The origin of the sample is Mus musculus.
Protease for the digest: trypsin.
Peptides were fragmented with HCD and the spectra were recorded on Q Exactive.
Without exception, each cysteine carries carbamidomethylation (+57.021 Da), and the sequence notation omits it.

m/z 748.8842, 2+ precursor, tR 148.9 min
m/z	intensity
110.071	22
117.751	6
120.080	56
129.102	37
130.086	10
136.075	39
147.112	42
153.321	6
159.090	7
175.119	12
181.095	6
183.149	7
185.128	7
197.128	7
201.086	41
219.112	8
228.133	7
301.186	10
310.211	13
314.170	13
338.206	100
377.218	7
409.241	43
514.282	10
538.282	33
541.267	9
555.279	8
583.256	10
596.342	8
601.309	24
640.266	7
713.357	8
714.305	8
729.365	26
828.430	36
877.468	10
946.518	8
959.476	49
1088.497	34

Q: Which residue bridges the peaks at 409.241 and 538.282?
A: Gap: 129.041 | Match: glutamate (E) | Residue mass: 129.043

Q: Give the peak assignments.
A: [(110.07, "imm(H)"), (129.10, "y1-H2O"), (130.09, "y1-NH3"), (147.11, "y1"), (185.13, "int(LA)"), (197.13, "a2"), (201.09, "int(AE)"), (228.13, "int(VQ)"), (310.21, "a3"), (314.17, "int(LAE)"), (338.21, "b3"), (377.22, "y3"), (409.24, "b4"), (514.28, "y4"), (538.28, "b5"), (601.31, "y5"), (729.37, "y6"), (828.43, "y7"), (959.48, "y8"), (1088.50, "y9")]

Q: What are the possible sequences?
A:
  (pyro)-QLLAEMVQSHMVK (0.99)

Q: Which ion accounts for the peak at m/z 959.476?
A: m/z 959.476 is identified as y8, representing the last 8 residues (MVQSHMVK), charge 1+.